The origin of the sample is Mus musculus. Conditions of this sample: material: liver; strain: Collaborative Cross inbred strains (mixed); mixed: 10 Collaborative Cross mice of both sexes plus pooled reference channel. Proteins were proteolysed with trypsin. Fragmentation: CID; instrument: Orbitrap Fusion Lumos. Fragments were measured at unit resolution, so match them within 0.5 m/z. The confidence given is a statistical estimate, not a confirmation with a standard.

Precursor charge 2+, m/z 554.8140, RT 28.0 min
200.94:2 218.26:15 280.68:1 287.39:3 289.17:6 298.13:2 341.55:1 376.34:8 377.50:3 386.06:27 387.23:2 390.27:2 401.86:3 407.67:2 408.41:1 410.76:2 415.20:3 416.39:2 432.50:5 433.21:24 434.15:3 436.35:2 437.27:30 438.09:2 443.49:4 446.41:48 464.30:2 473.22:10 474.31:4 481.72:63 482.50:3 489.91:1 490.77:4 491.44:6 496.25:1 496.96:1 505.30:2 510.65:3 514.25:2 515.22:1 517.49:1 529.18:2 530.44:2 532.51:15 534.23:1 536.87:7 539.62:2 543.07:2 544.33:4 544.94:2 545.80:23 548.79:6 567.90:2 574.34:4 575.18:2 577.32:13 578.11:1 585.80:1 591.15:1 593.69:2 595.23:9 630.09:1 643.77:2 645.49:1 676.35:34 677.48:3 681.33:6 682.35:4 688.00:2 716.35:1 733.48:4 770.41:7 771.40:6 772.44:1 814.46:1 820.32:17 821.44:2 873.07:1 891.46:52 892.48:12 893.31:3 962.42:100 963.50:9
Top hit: (+229.16)-SFLVGSAAQ
How sure: 99%
Formula: C47[13C]4H82N11[15N]O15
Calculated mass: 1107.6127 Da
Matched intensity: 57%
Cleavages seen: 6 of 8
Observed mass: 1107.613 Da
Peptide ends: one end was not made by the enzyme
Assigned peaks:
218.26: y2
376.34: y4
415.20: y5-H2O
433.21: y5
434.15: y5 isotope
446.41: b2-H2O
532.51: y6
545.80: precursor-H2O^2+
577.32: b3
676.35: b4
677.48: b4 isotope
733.48: b5
820.32: b6
821.44: b6 isotope
891.46: b7
892.48: b7 isotope
962.42: b8
963.50: b8 isotope